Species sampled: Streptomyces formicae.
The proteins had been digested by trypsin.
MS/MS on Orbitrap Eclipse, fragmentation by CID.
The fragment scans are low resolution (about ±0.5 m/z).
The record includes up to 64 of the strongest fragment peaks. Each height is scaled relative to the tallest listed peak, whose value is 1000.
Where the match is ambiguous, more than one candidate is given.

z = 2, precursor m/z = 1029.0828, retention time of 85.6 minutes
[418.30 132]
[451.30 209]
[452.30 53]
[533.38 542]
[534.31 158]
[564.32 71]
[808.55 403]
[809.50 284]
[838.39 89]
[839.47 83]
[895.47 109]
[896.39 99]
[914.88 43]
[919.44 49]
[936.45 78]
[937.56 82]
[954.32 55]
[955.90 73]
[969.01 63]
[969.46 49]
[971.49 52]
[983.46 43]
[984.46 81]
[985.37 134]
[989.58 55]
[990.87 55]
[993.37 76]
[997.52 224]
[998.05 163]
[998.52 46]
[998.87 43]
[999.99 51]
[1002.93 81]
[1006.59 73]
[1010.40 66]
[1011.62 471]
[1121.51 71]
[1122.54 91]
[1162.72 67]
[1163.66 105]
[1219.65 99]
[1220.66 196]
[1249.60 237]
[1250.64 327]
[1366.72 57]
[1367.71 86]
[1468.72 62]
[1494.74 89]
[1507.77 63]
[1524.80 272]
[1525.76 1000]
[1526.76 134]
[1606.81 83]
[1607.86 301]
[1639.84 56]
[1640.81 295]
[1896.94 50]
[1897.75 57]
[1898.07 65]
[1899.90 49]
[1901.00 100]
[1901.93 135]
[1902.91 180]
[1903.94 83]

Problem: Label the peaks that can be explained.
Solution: 451.30 -> y1 +K(+304.21); 564.32 -> y2 +I; 808.55 -> y4 +PF; 936.45 -> y5 +Q; 1162.72 -> y7 +PE; 1219.65 -> y8 +G; 1366.72 -> y9 +F; 1524.80 -> y11 +GT; 1639.84 -> y12 +D; 418.30 -> b1 +(+304.21)-L; 838.39 -> b5; 895.47 -> b6 +G; 1121.51 -> b8 +PE; 1249.60 -> b9 +Q; 1606.81 -> b12 +PFI; 919.44 -> y5-NH3; 1507.77 -> y11-NH3; 533.38 -> b2 or y6 2+; 452.30 -> y1 M+1

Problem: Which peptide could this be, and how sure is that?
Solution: (+304.21)-LDGTFGPEQPFIK(+304.21) (99%)

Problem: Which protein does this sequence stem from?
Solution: Putative secreted alkaline phosphatase (KY5_0421, A0A291Q135), residues 462 to 474.